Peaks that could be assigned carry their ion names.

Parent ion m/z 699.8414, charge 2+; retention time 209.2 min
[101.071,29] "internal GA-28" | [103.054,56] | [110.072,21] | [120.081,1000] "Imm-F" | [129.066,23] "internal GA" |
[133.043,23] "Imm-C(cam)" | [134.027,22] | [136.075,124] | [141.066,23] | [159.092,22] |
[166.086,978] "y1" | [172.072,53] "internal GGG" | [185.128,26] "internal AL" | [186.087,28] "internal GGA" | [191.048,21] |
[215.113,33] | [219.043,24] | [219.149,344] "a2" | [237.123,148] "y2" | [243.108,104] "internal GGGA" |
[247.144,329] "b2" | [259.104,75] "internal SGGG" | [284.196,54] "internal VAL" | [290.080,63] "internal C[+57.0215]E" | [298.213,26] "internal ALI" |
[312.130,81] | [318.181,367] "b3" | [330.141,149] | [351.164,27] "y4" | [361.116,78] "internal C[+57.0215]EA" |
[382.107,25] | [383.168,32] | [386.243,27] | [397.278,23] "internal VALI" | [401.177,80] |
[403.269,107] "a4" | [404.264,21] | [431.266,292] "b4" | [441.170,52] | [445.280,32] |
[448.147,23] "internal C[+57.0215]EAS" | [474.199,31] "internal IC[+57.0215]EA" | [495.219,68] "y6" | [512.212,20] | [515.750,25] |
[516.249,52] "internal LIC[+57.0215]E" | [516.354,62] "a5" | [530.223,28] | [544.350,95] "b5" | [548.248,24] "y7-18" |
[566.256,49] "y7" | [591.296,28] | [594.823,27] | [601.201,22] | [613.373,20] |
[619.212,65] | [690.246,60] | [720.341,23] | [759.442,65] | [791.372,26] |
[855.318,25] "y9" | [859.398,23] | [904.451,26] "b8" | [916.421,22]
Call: FVALIC[+57.0215]EASGGGAF (confident)
PTMs: carbamidomethylation on C6
Calculated mass: 1397.6649 Da
Bond coverage: 9 of 13
Source protein: Coronin-1A (CORO1A, P31146)
Species: Homo sapiens

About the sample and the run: The sample derives from Homo sapiens. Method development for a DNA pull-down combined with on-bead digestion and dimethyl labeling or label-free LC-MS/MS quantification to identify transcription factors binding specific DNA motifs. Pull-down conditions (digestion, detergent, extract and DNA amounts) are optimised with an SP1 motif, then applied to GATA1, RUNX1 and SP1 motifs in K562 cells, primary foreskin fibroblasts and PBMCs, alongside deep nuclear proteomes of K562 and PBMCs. Frag. method: HCD.